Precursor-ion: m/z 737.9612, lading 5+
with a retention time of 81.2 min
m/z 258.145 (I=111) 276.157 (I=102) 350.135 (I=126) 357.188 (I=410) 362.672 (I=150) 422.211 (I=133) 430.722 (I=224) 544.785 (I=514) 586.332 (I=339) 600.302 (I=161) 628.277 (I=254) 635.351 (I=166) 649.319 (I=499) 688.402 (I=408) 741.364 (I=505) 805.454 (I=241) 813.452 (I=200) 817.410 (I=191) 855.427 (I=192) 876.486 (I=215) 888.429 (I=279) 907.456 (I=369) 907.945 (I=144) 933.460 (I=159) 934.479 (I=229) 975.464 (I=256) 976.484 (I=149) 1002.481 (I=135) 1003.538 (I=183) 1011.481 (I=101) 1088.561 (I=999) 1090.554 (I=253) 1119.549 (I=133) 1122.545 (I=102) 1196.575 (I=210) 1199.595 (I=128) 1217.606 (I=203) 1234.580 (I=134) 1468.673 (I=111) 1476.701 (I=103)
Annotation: 276.16 = y2; 649.32 = y5; 876.49 = y7; 1088.56 = y9; 544.79 = y9^2; 1217.61 = y10; 855.43 = y22^3; 933.46 = y24^3; 628.28 = b6; 741.36 = b7; 888.43 = b8; 975.46 = b9; 1122.55 = b10; 258.15 = y2-18; 1199.60 = y10-18; 600.30 = y10-18^2; 362.67 = b7-17^2; 350.14 = internal SFD
Ranking:
  GDGRQNLFSFDSEVQRLDFSGIEPDVKPFEEK (0.90)
Modifications: none; Chemical formula: C163H245N43O55; Calculated monoisotopic mass: 3684.7696 Da; Error: -0.0 ppm; Intensity explained: 52%; Backbone bonds with an ion: 10 of 31; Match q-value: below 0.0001; Species: Mus musculus; Observed mass: 3684.770 Da; Residues whose order the peaks leave open: G1-N6, D11-I22, P24-D25, V26-K27, P28-E30, E31-K32

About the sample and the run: Sample source (organism): Mus musculus. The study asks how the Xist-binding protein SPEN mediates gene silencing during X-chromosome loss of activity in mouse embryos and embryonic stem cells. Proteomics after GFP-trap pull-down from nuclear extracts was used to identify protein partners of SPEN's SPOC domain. Sample conditions: material: nuclear extract; extract: GFP-trap immunoprecipitate. Proteolytic enzyme: trypsin. Instrument = Q Exactive HF-X; fragmentation = HCD.